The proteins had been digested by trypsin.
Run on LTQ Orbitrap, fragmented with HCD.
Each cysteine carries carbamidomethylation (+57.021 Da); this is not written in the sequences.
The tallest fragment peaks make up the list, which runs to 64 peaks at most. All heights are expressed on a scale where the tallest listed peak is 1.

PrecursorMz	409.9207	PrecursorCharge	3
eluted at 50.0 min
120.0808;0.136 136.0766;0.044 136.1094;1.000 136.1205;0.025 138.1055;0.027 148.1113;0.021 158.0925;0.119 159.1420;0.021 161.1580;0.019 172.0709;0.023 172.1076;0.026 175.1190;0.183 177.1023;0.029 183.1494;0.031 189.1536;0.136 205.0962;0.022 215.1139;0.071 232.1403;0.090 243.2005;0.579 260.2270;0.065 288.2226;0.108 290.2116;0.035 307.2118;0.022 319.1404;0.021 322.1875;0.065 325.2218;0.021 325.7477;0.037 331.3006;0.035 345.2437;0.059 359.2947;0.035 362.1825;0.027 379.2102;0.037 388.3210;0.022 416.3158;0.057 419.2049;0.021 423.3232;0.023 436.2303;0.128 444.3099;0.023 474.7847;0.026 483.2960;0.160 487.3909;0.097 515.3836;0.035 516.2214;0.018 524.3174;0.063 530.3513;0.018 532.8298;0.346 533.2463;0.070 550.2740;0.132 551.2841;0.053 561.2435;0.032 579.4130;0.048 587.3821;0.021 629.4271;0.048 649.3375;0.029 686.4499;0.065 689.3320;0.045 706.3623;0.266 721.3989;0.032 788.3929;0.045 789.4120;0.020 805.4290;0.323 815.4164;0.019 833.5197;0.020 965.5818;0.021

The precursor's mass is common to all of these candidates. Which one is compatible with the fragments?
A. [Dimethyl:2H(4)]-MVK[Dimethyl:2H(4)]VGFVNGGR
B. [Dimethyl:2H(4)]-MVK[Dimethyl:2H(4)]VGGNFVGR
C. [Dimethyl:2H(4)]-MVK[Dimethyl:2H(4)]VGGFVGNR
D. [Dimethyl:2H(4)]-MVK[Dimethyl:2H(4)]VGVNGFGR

D, peptide [Dimethyl:2H(4)]-MVK[Dimethyl:2H(4)]VGVNGFGR.

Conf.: 90%
Annotation: 120.0808 is imm(F), 136.1094 is a1+, 158.0925 is y1-NH3+, 172.0709 is int(NG), 175.1190 is y1+, 177.1023 is int(GF-CO), 205.0962 is int(GF), 215.1139 is y2-NH3+, 232.1403 is y2+, 260.2270 is int(VK[Dimethyl:2H(4)]), 290.2116 is b5++, 319.1404 is int(NGF), 359.2947 is int(VK[Dimethyl:2H(4)]V), 362.1825 is y3-NH3+, 379.2102 is y3+, 416.3158 is int(VK[Dimethyl:2H(4)]VG), 419.2049 is y4-NH3+, 423.3232 is b3+, 436.2303 is y4+, 474.7847 is y9-NH3++, 483.2960 is y9++, 524.3174 is y10-NH3++, 532.8298 is y10++, 533.2463 is y5-NH3+, 550.2740 is y5+, 579.4130 is b5+, 649.3375 is y6+, 689.3320 is y7-NH3+, 706.3623 is y7+, 805.4290 is y8+, 965.5818 is y9+